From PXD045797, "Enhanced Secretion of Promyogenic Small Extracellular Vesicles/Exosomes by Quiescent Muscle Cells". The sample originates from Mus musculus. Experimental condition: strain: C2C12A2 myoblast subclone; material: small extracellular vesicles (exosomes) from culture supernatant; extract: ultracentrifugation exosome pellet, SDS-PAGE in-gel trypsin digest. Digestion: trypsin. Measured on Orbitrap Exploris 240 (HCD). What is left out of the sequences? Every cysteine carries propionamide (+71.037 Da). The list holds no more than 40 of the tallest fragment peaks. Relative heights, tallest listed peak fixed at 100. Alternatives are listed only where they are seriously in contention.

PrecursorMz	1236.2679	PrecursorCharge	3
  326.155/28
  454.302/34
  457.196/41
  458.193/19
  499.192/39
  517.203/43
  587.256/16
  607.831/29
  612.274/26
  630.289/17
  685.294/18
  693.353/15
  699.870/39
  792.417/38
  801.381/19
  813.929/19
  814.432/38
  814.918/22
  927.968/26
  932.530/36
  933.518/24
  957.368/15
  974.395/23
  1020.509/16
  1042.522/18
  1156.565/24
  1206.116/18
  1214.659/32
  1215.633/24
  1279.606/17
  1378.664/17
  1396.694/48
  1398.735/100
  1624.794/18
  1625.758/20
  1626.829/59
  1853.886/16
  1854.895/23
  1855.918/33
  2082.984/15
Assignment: GGGGGFTAPVGGPDGIVPMPMPMPMPSPNAPFAYPLPK
Match confidence: uncertain
Precursor neutral mass: 3705.782 Da
Matched peaks: y4 (454.30), y8 (932.53), y11 (1214.66), y11²⁺ (607.83), y13 (1398.74), y13²⁺ (699.87), y15 (1626.83), y15²⁺ (813.93), y17 (1854.90), y17²⁺ (927.97), y19 (2082.98), b10 (801.38), b17 (1396.69), b19 (1624.79), b8-H2O (587.26), b16-H2O (1279.61), b17-H2O (1378.66), internal-PMP (326.16), internal-PMPM (457.20)